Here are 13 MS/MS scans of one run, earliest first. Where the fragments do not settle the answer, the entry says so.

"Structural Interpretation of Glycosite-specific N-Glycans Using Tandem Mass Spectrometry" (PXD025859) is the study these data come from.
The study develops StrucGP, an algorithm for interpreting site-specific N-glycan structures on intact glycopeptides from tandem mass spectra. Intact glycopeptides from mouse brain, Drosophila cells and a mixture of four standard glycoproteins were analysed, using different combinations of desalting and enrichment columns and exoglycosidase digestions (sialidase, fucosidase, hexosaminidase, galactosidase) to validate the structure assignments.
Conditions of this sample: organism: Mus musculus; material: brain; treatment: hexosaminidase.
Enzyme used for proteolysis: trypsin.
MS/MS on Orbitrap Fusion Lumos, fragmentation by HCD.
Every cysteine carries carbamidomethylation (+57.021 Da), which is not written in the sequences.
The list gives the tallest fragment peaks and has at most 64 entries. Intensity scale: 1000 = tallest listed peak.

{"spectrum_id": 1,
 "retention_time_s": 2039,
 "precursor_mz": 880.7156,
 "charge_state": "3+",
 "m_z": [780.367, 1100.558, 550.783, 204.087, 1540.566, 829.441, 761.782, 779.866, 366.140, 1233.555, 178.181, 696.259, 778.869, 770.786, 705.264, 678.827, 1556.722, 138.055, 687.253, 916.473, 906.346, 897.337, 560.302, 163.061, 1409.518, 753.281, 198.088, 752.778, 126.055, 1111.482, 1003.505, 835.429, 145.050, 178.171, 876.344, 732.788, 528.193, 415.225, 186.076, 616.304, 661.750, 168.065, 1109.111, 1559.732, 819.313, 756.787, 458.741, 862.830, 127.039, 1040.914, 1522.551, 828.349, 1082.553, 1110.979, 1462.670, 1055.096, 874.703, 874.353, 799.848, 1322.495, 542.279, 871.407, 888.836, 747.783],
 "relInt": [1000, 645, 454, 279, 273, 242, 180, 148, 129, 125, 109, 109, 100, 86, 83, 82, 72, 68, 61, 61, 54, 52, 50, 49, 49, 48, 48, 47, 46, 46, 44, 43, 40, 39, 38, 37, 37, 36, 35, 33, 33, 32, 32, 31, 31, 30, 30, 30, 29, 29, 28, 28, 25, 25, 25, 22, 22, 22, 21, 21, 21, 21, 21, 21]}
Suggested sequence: SSSSASQSN[Deamidated]HSCTSMPSSPATPASGTK (0.60); alternatively SSSSASQ[Deamidated]SNHSCTSMPSSPATPASGTK (0.25)
The site of the modification is ambiguous.
Marked peaks (best match):
415.225,y9++
458.741,y10++
550.783,y12++
560.302,y6
616.304,y13++
661.750,b13++
696.259,b14-H2O++
705.264,b14++
761.782,b15-H2O++
770.786,b15++
819.313,b16++
829.441,y9
862.830,b17++
874.703,precursor-H2O+++
897.337,b18-H2O++
906.346,b18++
916.473,y10
1003.505,y11
1040.914,b21++
1082.553,y12-H2O
1100.558,y12
1110.979,y22++
1111.482,y22++ isotope
1322.495,b13
1409.518,b14
1522.551,b15-H2O
1540.566,b15

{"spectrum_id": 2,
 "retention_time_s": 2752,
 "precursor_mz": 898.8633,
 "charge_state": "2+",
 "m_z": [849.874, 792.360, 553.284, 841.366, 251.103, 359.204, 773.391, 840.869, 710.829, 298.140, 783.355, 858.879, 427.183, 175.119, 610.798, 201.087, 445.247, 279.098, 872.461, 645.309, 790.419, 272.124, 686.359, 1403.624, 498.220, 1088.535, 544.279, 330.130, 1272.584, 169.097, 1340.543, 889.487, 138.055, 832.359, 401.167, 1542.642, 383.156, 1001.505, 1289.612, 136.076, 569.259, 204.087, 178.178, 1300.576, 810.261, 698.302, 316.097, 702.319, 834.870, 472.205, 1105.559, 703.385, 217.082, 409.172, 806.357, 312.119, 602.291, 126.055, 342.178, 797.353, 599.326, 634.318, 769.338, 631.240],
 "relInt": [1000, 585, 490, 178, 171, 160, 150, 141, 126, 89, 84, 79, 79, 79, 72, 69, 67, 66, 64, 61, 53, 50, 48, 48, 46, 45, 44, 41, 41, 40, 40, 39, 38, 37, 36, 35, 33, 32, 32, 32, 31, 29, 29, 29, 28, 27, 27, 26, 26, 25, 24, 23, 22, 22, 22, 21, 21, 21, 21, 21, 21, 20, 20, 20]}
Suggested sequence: DYMS[Phospho]DSEVSSTRPSR (0.99)
Mods: phosphorylation on S4
From protein: Protein piccolo (Pclo, Q9QYX7)
Marked peaks:
136.076,immonium Y
175.119,y1
217.082,int(SE)
251.103,a2
279.098,b2
342.178,y3-NH3
359.204,y3
445.247,y8++
544.279,y10-H2O++
553.284,y10++
599.326,y5-NH3
610.798,y11++
645.309,y12-H3PO4++
686.359,y6-NH3
703.385,y6
710.829,y13-H3PO4++
773.391,y7-NH3
790.419,y7
792.360,y14-H3PO4++
810.261,b7-H3PO4
849.874,precursor-H3PO4++
872.461,y8-NH3
889.487,y8
1001.505,y9-NH3
1088.535,y10-NH3
1105.559,y10
1289.612,y12-H3PO4
1340.543,b12-H3PO4

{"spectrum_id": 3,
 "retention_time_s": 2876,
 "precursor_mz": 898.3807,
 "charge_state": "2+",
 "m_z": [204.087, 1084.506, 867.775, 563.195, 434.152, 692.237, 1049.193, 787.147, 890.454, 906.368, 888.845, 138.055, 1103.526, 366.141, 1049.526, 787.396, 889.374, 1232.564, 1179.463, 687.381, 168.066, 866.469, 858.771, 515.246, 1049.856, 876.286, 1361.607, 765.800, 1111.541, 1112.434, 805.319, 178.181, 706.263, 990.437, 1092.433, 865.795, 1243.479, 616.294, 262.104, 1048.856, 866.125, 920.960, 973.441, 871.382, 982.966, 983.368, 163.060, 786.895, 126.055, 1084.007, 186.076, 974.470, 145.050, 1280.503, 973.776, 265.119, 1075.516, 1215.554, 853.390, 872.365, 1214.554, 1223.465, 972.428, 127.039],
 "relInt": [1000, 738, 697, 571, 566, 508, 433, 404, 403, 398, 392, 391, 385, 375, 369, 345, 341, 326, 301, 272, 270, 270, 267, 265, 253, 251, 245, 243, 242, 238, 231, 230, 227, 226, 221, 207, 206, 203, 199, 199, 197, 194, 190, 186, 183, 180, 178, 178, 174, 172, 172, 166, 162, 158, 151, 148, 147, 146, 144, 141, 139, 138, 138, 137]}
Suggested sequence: TVENATSGETLEEN[Deamidated]GAGD at M+1 (0.90)
Mods: deamidation on N14
From protein: Proliferation-associated protein 2G4 (Pa2g4, P50580)
Marked peaks:
262.104,y3
434.152,y5
515.246,b5
563.195,y6
616.294,b6
692.237,y7
805.319,y8
871.382,b9-H2O
872.365,b9-NH3
906.368,y9
972.428,b10-H2O
990.437,b10
1092.433,y11
1103.526,b11
1179.463,y12
1214.554,b12-H2O
1215.554,b12-H2O isotope
1232.564,b12
1280.503,y13
1361.607,b13

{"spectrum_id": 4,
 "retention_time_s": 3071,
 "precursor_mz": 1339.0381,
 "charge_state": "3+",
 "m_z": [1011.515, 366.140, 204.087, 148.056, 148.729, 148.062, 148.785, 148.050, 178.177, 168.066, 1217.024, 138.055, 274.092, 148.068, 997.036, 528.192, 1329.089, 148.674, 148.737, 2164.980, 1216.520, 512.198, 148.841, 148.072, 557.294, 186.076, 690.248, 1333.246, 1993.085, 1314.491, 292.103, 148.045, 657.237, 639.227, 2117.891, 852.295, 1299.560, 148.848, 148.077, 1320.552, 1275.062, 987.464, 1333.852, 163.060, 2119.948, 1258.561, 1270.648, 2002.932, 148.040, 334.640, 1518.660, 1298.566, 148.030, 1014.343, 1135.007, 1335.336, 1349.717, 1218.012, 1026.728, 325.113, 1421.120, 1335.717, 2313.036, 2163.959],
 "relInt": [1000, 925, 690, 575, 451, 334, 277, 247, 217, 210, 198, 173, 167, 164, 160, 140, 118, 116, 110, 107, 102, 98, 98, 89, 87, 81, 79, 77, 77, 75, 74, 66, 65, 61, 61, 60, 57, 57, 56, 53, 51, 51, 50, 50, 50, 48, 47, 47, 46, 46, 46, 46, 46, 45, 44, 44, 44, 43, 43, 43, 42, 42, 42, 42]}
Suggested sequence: no peptide assigned

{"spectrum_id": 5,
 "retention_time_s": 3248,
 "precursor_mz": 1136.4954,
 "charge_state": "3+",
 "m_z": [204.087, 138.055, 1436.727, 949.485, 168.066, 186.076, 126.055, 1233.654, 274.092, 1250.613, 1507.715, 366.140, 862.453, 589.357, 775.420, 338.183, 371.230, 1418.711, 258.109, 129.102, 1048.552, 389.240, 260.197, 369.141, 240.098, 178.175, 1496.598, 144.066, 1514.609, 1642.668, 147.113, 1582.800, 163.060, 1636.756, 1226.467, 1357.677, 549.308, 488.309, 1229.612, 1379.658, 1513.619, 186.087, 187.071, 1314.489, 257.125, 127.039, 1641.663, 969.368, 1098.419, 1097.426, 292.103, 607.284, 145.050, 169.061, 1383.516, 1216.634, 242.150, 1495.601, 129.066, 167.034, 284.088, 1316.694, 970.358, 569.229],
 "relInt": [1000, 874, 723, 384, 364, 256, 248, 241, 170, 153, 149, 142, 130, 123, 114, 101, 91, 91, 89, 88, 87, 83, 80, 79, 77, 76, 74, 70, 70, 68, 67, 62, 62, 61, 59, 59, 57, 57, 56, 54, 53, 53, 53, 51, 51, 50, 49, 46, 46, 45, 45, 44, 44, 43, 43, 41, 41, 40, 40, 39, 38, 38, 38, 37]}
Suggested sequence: GQDNQDSSHQESSLQ[Deamidated]QEAGEDSVSSGETVELK at M+1 (0.55); alternatively GQDNQDSSHQESSLQQ[Deamidated]EAGEDSVSSGETVELK at M+1 (0.25)
From protein: Oxidation resistance protein 1 (Oxr1, Q4KMM3)
Marked peaks (best match):
129.102,y1-H2O
147.113,y1
169.061,b2-NH3
186.087,b2
240.098,int(EAG-H2O)
258.109,int(EAG)
260.197,y2
284.088,b3-NH3
371.230,y3-H2O
389.240,y3
488.309,y4
589.357,y5
775.420,y7
862.453,y8
949.485,y9
969.368,b9
1048.552,y10
1097.426,b10
1226.467,b11
1250.613,y12
1379.658,y13
1383.516,b13-NH3
1495.601,b14-H2O
1496.598,b14-NH3
1507.715,y15
1513.619,b14
1636.756,y16
1642.668,b15

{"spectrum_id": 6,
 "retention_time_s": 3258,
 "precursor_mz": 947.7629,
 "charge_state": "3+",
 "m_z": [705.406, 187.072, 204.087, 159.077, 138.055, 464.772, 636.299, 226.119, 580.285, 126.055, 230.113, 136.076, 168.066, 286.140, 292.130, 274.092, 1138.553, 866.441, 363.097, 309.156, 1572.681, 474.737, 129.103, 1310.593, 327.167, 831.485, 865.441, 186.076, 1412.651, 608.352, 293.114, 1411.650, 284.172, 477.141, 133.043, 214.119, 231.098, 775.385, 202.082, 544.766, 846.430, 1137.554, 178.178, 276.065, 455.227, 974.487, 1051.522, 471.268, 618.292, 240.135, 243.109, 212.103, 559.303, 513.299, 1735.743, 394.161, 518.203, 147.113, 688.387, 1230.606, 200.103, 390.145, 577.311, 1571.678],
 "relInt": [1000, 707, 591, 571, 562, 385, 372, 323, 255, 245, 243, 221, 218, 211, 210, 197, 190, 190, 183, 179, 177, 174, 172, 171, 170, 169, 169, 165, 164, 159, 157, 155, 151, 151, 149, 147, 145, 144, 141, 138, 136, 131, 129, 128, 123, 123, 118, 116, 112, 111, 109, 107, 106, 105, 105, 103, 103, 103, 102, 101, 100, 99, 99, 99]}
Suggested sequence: NPHVQQAAQNAAM[Oxidation]GAAQGAMNQPQTQY (0.50); alternatively NPHVQQAAQNAAMGAAQGAM[Oxidation]NQPQTQY (0.40)
The site of the modification is ambiguous.
Marked peaks (best match):
136.076,immonium Y
212.103,b2
292.130,y2-H2O
293.114,y2-NH3
394.161,y3-NH3
544.766,b10++
580.285,b11++
618.292,y5-H2O
636.299,y5
775.385,b7
846.430,b8
974.487,b9
1230.606,b12
1735.743,y17-H2O

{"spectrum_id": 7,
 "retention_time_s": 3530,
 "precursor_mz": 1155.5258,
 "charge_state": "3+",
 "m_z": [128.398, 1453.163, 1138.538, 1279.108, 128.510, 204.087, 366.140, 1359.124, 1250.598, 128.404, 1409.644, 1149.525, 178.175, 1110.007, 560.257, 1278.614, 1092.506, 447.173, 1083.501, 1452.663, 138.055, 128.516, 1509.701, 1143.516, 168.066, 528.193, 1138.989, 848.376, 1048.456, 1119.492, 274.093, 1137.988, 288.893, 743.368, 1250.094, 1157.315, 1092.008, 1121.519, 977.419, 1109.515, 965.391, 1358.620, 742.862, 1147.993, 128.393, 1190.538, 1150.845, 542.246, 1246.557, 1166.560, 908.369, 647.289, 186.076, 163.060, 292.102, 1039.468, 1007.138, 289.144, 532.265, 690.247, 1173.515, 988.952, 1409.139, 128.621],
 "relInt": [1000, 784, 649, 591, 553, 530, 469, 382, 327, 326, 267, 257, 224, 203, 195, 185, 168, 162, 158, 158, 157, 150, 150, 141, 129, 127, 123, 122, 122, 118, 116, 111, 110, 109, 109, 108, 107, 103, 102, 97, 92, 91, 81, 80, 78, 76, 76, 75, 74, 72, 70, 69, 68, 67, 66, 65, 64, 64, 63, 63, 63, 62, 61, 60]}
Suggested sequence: SETEISTCGPALN[Deamidated]QSTESSPSIATVCHSEEVR (0.30); alternatively SETEISTCGPALNQ[Deamidated]STESSPSIATVCHSEEVR (0.10)
The site of the modification is ambiguous.
Marked peaks (best match):
447.173,b4
532.265,y4
542.246,b5-H2O
560.257,b5
647.289,b6
742.862,y13++
743.368,y13++ isotope
908.369,b8
965.391,b9
1083.501,y30+++
1110.007,y20++
1149.525,precursor-H2O+++
1166.560,y21++
1246.557,b12
1250.598,y23++
1279.108,y24++
1359.124,y25++
1409.644,y26++
1453.163,y27++
1509.701,y28++

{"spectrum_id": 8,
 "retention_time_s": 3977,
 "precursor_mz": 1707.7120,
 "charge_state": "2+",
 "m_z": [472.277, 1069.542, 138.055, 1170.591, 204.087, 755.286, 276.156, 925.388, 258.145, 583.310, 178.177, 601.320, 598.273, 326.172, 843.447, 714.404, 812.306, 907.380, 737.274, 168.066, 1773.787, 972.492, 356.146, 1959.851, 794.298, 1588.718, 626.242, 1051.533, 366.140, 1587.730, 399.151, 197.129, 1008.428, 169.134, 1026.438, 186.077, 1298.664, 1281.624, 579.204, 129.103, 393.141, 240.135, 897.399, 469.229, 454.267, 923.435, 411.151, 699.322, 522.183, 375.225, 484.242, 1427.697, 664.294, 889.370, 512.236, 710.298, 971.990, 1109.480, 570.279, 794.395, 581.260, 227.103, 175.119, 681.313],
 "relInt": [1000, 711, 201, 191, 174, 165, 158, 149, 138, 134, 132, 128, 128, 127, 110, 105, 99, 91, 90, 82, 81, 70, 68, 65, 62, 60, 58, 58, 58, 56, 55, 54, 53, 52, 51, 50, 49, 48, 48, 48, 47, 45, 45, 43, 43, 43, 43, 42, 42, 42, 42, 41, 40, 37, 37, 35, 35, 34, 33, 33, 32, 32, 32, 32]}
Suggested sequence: GSAES[Phospho]PDEGITTTEGEGECEQTPEELEPVEK (0.90)
Mods: phosphorylation on S5
From protein: Microtubule-associated protein 1B (Map1b, P14873)
Marked peaks:
129.103,y1-H2O
169.134,int(PV-CO)
197.129,int(PV)
227.103,int(PE)
258.145,y2-H2O
276.156,y2
326.172,int(EPV)
356.146,int(PEE)
375.225,y3
399.151,int(PDEG)
454.267,y4-H2O
469.229,int(PEEL)
472.277,y4
512.236,int(PDEGI)
583.310,y5-H2O
598.273,int(PEELE)
601.320,y5
626.242,b7-H3PO4
714.404,y6
755.286,b8-H3PO4
812.306,b9-H3PO4
843.447,y7
925.388,b10-H3PO4
972.492,y8
1026.438,b11-H3PO4
1051.533,y9-H2O
1069.542,y9
1170.591,y10
1281.624,y11-NH3
1427.697,y12
1587.730,y13
1773.787,y15
1959.851,y17

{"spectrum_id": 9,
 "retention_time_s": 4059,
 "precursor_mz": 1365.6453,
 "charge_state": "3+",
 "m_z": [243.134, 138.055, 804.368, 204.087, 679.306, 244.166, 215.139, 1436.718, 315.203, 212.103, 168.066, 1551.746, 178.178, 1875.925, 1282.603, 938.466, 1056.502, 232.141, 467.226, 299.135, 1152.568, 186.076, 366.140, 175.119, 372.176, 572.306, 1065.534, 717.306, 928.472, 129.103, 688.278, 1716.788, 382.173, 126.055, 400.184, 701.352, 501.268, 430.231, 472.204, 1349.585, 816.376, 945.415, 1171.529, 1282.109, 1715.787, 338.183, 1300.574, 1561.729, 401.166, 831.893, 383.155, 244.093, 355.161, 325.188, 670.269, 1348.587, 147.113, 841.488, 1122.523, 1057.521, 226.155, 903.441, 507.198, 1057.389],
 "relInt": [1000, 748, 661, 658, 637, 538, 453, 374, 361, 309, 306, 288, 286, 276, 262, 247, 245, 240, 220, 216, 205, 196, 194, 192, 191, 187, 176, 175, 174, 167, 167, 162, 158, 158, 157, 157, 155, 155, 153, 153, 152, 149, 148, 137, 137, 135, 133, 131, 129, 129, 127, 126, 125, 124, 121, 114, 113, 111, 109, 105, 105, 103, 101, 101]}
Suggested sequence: IELPNSTSTEVEMTPSSEASEPVQN[Deamidated]GNLSHNIEAADAPK (0.90)
Mods: deamidation on N25
From protein: Sodium/potassium/calcium exchanger 2 (Slc24a2, Q8BUN9)
Marked peaks:
129.103,y1-H2O
147.113,y1
215.139,a2
226.155,y2-H2O
243.134,b2
244.166,y2
299.135,int(PNS)
315.203,y3
325.188,int(LPN)
338.183,int(LSH)
355.161,int(ADAP)
400.184,int(PNST)
401.166,int(PSSE)
430.231,y4
472.204,int(PSSEA)
501.268,y5
572.306,y6
701.352,y7
831.893,y16-NH3++
928.472,y9
938.466,y18++
1065.534,y10
1152.568,y11
1282.109,y25++
1282.603,y25++ isotope
1436.718,y14
1551.746,y15
1875.925,y18

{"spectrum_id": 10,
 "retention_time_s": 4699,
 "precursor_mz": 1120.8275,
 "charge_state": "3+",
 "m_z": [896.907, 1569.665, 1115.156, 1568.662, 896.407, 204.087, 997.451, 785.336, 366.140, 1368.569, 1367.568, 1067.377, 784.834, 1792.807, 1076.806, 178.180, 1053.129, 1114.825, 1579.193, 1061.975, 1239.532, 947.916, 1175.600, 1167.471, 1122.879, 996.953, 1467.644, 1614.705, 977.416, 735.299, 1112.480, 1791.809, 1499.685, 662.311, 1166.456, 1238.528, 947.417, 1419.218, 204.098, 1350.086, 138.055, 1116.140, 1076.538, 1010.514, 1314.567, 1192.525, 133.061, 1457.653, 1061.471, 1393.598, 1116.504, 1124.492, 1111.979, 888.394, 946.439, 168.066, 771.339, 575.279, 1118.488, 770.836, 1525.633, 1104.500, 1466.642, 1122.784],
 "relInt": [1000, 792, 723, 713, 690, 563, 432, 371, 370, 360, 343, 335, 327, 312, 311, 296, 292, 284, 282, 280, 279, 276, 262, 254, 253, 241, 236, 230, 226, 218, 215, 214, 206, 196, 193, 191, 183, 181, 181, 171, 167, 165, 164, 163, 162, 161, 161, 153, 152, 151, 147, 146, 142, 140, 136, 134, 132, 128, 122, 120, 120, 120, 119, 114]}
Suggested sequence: APKPEDIDEEDDDVPDLVENFDEASKNEAN at M+1 (0.85)
Mods: none
Marked peaks:
133.061,y1
204.098,y2
575.279,y5
662.311,y6
735.299,b13++
784.834,b14++
785.336,b14++ isotope
896.407,y16++
896.907,y16++ isotope
947.417,b17++
947.916,b17++ isotope
977.416,y9
996.953,b18++
997.451,b18++ isotope
1061.471,b19++
1061.975,b19++ isotope
1114.825,precursor-NH3+++
1115.156,precursor-NH3+++ isotope
1118.488,b20++
1238.528,y11
1239.532,b11
1367.568,y12
1368.569,y12 isotope
1466.642,y13
1467.644,y13 isotope
1568.662,b14
1569.665,b14 isotope
1791.809,y16
1792.807,y16 isotope

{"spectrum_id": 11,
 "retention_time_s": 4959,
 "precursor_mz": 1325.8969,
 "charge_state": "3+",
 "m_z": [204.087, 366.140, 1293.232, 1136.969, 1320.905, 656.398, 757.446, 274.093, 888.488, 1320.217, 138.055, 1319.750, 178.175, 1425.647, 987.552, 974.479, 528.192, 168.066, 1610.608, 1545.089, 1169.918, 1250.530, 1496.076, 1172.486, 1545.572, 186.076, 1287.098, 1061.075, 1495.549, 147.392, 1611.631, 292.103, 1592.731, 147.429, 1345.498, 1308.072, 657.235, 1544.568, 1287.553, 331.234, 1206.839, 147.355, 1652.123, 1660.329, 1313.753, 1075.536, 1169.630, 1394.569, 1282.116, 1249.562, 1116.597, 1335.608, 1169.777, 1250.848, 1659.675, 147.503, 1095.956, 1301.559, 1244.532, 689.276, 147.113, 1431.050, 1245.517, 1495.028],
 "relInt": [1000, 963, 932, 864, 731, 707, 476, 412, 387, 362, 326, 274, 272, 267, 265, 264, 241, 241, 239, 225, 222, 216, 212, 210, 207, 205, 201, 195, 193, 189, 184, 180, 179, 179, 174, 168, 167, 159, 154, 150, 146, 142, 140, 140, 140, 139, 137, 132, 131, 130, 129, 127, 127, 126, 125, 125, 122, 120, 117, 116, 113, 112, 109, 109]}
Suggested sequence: IDEPNTPYHNMIGDDEDAYSDS[Phospho]EGNEVMTPDILAK (0.55); alternatively IDEPNTPYHNMIGDDEDAYS[Phospho]DSEGNEVMTPDILAK (0.25); alternatively IDEPNT[Phospho]PYHNMIGDDEDAYSDSEGNEVMTPDILAK (0.05)
The site of the modification is ambiguous.
Marked peaks (best match):
147.113,y1
331.234,y3
656.398,y6
757.446,y7
888.488,y8
987.552,y9
1095.956,b19++
1116.597,y10
1206.839,y32+++
1293.232,precursor-H3PO4+++
1320.217,precursor-NH3+++
1425.647,b12
1611.631,b29-H3PO4++
1652.123,b29-NH3++

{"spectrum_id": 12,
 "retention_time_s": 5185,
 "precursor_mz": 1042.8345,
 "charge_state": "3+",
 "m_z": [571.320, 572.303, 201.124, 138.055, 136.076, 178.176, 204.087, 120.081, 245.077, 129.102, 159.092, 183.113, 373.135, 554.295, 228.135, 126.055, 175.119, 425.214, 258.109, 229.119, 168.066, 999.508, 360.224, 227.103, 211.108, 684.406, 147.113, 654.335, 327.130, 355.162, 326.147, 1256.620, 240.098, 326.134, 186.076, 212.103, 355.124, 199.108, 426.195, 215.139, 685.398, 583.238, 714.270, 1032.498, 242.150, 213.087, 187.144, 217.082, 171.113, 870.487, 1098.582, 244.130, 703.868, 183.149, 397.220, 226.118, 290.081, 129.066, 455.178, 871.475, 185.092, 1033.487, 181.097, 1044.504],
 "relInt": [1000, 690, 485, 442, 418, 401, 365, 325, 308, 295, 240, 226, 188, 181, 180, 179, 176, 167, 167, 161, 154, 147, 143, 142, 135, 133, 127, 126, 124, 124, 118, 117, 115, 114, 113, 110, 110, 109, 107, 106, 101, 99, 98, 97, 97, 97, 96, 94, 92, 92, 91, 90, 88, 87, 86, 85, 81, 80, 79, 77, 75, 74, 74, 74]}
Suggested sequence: EVDEQMLN[Deamidated]VQNKNSSYFVEWIPNNVK at M+1 (0.15); alternatively EVDEQMLN[Deamidated]VQNKN[Deamidated]SSYFVEWIPNNVK (0.15); alternatively EVDEQMLNVQN[Deamidated]KN[Deamidated]SSYFVEWIPNNVK (0.15); alternatively EVDEQMLN[Deamidated]VQN[Deamidated]KNSSYFVEWIPNNVK (0.15)
Marked peaks (best match):
120.081,immonium F
129.102,y1-H2O
136.076,immonium Y
147.113,y1
159.092,immonium W
201.124,a2
211.108,b2-H2O
229.119,b2
326.134,b3-H2O
326.147,int(PNN)
355.124,int(DEQ-H2O)
360.224,y3
373.135,int(DEQ)
425.214,int(PNNV)
455.178,b4-H2O
554.295,y5-NH3
571.320,y5
583.238,b5-H2O
684.406,y6
870.487,y7

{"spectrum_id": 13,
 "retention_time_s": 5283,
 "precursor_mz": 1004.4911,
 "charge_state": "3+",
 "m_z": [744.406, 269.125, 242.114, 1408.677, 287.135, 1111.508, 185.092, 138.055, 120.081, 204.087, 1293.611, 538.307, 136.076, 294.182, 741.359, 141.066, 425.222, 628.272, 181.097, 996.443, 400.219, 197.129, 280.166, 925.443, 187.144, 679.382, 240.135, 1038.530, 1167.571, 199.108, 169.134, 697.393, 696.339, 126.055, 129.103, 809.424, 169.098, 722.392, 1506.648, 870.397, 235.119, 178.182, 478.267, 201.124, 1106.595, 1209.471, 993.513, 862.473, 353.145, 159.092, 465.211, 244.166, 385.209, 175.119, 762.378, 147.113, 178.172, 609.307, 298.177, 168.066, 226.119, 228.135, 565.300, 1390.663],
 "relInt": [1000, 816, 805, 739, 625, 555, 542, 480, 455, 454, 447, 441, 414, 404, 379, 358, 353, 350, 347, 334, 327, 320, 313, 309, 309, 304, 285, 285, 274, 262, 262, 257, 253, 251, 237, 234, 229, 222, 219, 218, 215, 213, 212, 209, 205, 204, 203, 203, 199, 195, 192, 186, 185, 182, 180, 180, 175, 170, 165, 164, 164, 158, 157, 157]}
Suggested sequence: GTQLPTVSPSPPVMIPTVPHTEYIEGS[Phospho]P (0.85)
Mods: phosphorylation on S27
From protein: Microtubule-associated protein 6 (Map6, Q7TSJ2)
Marked peaks:
136.076,immonium Y
141.066,b2-H2O
185.092,y2-H3PO4
242.114,y3-H3PO4
269.125,b3-H2O
280.166,int(PTV-H2O)
287.135,b3
294.182,int(PPV)
298.177,int(PTV)
385.209,int(PTVS)
400.219,b4
425.222,int(PPVM)
465.211,int(PHTE)
478.267,int(PSPPV)
538.307,int(PPVMI)
609.307,int(PSPPVM)
628.272,int(PHTEY)
679.382,b7-H2O
697.393,b7
741.359,int(PHTEYI)
925.443,y16++
1111.508,y10-H3PO4
1209.471,y10
1408.677,y13-H3PO4
1506.648,y13